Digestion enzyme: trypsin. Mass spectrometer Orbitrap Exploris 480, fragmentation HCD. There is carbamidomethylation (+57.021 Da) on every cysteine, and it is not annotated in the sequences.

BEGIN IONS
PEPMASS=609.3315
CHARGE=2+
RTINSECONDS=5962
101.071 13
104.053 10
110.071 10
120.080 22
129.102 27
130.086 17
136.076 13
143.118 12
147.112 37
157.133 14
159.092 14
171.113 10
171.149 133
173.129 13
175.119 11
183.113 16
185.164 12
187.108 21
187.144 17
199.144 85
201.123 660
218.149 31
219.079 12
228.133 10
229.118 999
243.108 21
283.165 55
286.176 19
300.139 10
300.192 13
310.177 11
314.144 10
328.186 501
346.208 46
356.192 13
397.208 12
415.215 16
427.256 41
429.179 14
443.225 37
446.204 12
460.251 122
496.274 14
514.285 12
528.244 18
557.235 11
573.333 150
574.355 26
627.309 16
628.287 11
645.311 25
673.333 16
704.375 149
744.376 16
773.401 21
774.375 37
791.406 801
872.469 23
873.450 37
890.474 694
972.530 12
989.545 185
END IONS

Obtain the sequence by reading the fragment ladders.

Precursor m/z 609.3315 at 2+ works out to 1216.648 Da neutral mass.

y-ion series, C-terminus onward, starting at 19.018 (water plus a proton):
y1 147.112: +128.094 = K
y2 218.149: +71.037 = A
y3 346.208: +128.059 = Q
y4 460.251: +114.043 = N
y5 573.333: +113.082 = L/I
y6 704.375: +131.042 = M
y7 791.406: +87.031 = S
y8 890.474: +99.068 = V
y9 989.545: +99.071 = V
From the final y ion to the full peptide (MH+): 228.11 = a mass that would fit D + L/I, or E + V, or M + P

b series (read from the N-terminus; start 1.007, a proton):
b2 229.118: +228.111 = a mass that would fit D + L/I, or E + V, or M + P
b3 328.186: +99.068 = V
b4 427.256: +99.070 = V
b5 514.285: +87.029 = S

Together the steps give [228.111 Da]VVSMLNQAK, with each open stretch written as its mass. I and L are not distinguished.

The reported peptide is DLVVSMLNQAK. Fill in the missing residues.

DL weighs 228.111, for the gap of 228.111.
The whole peptide comes to 1216.649 Da, against 1216.648 measured.

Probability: 0.99
Marked peaks:
y1	147.112
y2	218.149
y3	346.208
y4	460.251
y5	573.333
y6	704.375
y7	791.406
y8	890.474
y9	989.545
b2	229.118
b3	328.186
b4	427.256
b5	514.285
y1-H2O	129.102
y1-NH3	130.086
y4-NH3	443.225
y7-H2O	773.401
y7-NH3	774.375
y8-NH3	873.450
b3-H2O	310.177
b5-H2O	496.274
a2	201.123
a3	300.192
VV-CO internal	171.149
VS internal	187.108
VV internal	199.144
SM internal	219.079
LN internal	228.133
NQ internal	243.108
VVS internal	286.176
NQA internal	314.144
LNQ internal	356.192
SMLN internal	446.204
imm. Q	101.071
imm. M	104.053